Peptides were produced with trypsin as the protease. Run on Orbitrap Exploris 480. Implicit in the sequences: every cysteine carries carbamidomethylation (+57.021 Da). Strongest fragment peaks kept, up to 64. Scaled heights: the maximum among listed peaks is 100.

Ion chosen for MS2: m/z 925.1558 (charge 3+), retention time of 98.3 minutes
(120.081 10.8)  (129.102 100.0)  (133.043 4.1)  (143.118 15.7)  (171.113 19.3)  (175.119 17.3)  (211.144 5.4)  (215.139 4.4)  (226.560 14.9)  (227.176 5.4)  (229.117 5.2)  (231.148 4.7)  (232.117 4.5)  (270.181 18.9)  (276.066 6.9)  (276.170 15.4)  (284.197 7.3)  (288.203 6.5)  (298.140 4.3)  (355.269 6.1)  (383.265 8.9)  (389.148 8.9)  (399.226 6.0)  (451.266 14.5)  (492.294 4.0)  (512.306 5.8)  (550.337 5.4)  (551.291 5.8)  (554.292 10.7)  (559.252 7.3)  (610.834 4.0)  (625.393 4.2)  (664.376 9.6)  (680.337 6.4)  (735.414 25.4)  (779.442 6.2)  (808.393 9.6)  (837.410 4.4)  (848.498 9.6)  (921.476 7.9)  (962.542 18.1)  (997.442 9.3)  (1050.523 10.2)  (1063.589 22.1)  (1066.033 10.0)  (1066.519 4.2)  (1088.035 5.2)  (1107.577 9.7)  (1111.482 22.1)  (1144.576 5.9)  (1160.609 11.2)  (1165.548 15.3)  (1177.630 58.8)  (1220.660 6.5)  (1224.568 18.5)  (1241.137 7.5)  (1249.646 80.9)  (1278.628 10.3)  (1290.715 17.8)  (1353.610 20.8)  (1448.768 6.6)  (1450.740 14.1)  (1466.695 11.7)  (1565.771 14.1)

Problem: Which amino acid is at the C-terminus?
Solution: R = arginine.

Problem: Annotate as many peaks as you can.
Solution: 175.119 = y(1) +R, 551.291 = y(4) +YVN, 680.337 = y(5) +E, 808.393 = y(6) +Q, 921.476 = y(7) +L, 1050.523 = y(8) +E, 1165.548 = y(9) +D, 1278.628 = y(10) +I, 1088.035 = y(18)^2, 1144.576 = y(19)^2 +L, 1249.646 = y(21)^2 +PL, 276.170 = b(2) +FK, 1241.137 = y(21)-NH3^2, 120.081 = imm. F

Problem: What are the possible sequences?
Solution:
#1 FKPLLSRPDAQEIIDELQEYVNR: 0.99
Apparently also in the isolation window: IGVLLELNCETDFVAR (2+), giving 171.113 = b(2), 270.181 = b(3), 383.265 = b(4), 492.294 = y(4), 625.393 = b(6), 837.410 = y(7), 997.442 = y(8), 1111.482 = y(9), 1224.568 = y(10), 1353.610 = y(11), 1466.695 = y(12)